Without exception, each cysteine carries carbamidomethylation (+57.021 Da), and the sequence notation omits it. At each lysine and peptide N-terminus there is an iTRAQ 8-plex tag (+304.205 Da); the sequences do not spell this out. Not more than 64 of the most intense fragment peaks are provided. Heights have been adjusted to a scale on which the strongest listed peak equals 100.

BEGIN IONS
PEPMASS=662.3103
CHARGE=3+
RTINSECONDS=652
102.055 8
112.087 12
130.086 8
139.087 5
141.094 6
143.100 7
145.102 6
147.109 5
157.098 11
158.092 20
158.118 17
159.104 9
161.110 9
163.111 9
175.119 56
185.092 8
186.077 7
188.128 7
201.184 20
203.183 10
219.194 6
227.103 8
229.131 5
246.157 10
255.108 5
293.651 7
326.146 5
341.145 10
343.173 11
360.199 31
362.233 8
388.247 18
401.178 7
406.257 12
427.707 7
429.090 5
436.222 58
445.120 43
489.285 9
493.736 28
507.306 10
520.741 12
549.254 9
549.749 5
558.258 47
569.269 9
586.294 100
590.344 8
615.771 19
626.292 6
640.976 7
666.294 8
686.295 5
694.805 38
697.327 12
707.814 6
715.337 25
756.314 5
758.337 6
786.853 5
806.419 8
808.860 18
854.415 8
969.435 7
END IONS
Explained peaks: 175.12 -> y1 +R, 246.16 -> y2 +A, 360.20 -> y3 +N, 586.29 -> y5 +PE, 293.65 -> y5^2, 715.34 -> y6 +E, 436.22 -> y7^2 +R, 493.74 -> y8^2 +D, 558.26 -> y9^2 +E, 615.77 -> y10^2 +D, 666.29 -> y11^2 +T, 406.26 -> b1 +T, 507.31 -> b2 +T, 158.09 -> y1-17, 229.13 -> y2-17, 343.17 -> y3-17, 569.27 -> y5-17, 697.33 -> y6-18, 854.42 -> y7-17, 427.71 -> y7-17^2, 969.44 -> y8-17, 549.25 -> y9-18^2, 549.75 -> y9-17^2, 590.34 -> b3-64, 806.42 -> b5-64, 640.98 -> precursor-64^3, 227.10 -> internal EP, 341.15 -> internal PEN, 401.18 -> internal EDR, 102.06 -> E immonium, 112.09 -> R-17 immonium
Top hit: TTM[Oxidation]TDEDREPENAR
Match confidence: high, 99%
Molecular formula: C71[13C]7H129N24[15N]O33S | Calculated monoisotopic mass: 1983.9111 Da | Mass error: -1.0 ppm | Matched intensity: 62% | Residues the ladder does not order: P10-E11

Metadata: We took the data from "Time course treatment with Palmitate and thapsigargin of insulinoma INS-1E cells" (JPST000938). The sample was taken from Rattus rattus. The protease used was trypsin. Which instrument and fragmentation? LTQ Orbitrap Velos and HCD.